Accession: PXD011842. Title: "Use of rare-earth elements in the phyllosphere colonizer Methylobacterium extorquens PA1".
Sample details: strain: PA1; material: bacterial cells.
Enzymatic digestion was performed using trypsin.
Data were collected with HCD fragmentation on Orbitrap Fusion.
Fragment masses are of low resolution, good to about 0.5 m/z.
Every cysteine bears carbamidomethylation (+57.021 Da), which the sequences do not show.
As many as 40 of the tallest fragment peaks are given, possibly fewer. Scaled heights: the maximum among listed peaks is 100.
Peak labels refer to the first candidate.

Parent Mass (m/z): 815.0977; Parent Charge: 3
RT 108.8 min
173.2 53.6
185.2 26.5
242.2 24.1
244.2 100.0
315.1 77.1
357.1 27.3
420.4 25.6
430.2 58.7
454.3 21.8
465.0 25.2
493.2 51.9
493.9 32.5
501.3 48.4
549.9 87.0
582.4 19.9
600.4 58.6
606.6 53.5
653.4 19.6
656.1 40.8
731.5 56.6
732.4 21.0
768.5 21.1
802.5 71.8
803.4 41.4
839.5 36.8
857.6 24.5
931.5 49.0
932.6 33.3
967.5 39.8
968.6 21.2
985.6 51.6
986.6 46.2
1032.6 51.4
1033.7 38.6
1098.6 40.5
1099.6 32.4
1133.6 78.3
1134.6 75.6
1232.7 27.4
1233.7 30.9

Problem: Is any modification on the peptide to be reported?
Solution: No, none to report.

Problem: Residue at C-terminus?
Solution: K (lysine).

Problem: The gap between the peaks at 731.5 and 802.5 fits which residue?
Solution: Spacing 71.0 -> alanine (A), residue mass 71.0.

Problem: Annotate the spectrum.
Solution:
244.2 y2 +PK
315.1 y3 +A
430.2 y4 +D
501.3 y5 +A
600.4 y6 +V
731.5 y7 +M
802.5 y8 +A
931.5 y9 +E
1032.6 y10 +T
1133.6 y11 +T
1232.7 y12 +V
173.2 b2 +TA
465.0 b10 2+
985.6 b11 +G
1098.6 b12 +L
549.9 b12 2+
606.6 b13 2+ +L
656.1 b14 2+ +V
653.4 b7-H2O
582.4 y6-H2O or b6-H2O
732.4 y7 isotope
803.4 y8 isotope
932.6 y9 isotope
1033.7 y10 isotope
1099.6 b12 isotope

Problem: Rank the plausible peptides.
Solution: TALQDAASVAGLLVTTEAMVADAPK
Conf.: 0.99

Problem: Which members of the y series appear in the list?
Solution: y2, y3, y4, y5, y6, y7, y8, y9, y10, y11 and y12.

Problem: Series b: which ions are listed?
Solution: b2, b10, b11, b12, b13 and b14.

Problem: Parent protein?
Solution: Chaperonin GroEL (groEL, A0A1S1NYT7), residues 503 to 527; the same sequence is also encoded elsewhere (other genes: 1).

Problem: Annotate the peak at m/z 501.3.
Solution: The m/z 501.3 peak is y5, meaning the last 5 residues (ADAPK), charge 1+.